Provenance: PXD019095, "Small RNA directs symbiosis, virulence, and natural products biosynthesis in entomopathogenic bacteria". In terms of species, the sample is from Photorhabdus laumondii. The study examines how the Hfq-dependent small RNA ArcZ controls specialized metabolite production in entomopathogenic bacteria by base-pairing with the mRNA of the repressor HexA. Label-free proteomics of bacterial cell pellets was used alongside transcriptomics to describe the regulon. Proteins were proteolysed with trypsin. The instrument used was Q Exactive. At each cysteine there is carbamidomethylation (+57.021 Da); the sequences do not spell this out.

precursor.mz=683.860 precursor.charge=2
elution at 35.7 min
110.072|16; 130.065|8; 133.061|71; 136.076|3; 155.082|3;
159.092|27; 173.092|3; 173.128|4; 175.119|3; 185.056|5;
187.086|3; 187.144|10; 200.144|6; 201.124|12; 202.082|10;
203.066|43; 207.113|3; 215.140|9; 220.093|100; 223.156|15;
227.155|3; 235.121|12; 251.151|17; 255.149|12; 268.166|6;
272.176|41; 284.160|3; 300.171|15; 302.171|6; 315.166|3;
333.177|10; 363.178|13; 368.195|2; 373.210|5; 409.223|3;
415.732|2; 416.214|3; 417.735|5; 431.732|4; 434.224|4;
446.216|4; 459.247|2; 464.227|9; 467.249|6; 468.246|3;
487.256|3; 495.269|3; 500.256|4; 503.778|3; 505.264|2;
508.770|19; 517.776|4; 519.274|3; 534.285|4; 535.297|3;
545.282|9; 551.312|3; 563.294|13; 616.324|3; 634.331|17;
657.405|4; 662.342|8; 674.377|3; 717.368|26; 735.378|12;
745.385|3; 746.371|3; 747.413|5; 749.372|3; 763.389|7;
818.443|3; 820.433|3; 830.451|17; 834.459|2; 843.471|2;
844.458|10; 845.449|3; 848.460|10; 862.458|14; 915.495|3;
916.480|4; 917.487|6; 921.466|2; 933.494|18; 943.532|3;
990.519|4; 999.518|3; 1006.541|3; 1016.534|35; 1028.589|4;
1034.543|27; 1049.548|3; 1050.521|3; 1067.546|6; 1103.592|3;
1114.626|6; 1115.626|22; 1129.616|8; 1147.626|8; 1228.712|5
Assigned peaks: 133.061 (y1 +N), 220.093 (y2 +S), 333.177 (y3 +L), 434.224 (y4 +T), 505.264 (y5 +A), 1067.546 (y10), 300.171 (b2 +WL), 534.285 (b4 +PH), 662.342 (b5 +Q), 763.389 (b6 +T), 862.458 (b7 +V), 431.732 (b7^2), 933.494 (b8 +A), 467.249 (b8^2), 1034.543 (b9 +T), 517.776 (b9^2), 1147.626 (b10 +L), 202.082 (y2-H2O), 203.066 (y2-NH3), 315.166 (y3-H2O), 416.214 (y4-H2O), 487.256 (y5-H2O), 1049.548 (y10-H2O), 1050.521 (y10-NH3), 745.385 (b6-H2O), 1016.534 (b9-H2O), 508.770 (b9-H2O^2), 1129.616 (b10-H2O), 272.176 (a2), 834.459 (a7), 1006.541 (a9), 155.082 (int. AT-H2O), 173.092 (int. AT), 173.128 (int. TV-CO), 187.144 (int. TL-CO), 201.124 (int. TV), 215.140 (int. TL), 235.121 (int. PH), 284.160 (int. TLS-H2O), 302.171 (int. TLS), 363.178 (int. PHQ), 373.210 (int. TVAT), 464.227 (int. PHQT), 563.294 (int. PHQTV), 634.331 (int. PHQTVA), 110.072 (Imm-H), 159.092 (Imm-W), 535.297 (b4 isotope)
Candidates:
* WLPHQTVATLSN (very high)
Calculated mass: 1365.7041 Da | Backbone bonds with an ion: 9 of 11 | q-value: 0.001 | From protein: Threonine synthase (thrC, A0A6L9JS78) | Neutral mass: 1365.705 Da | Order not fixed by the main ion series: W1-L2, P3-H4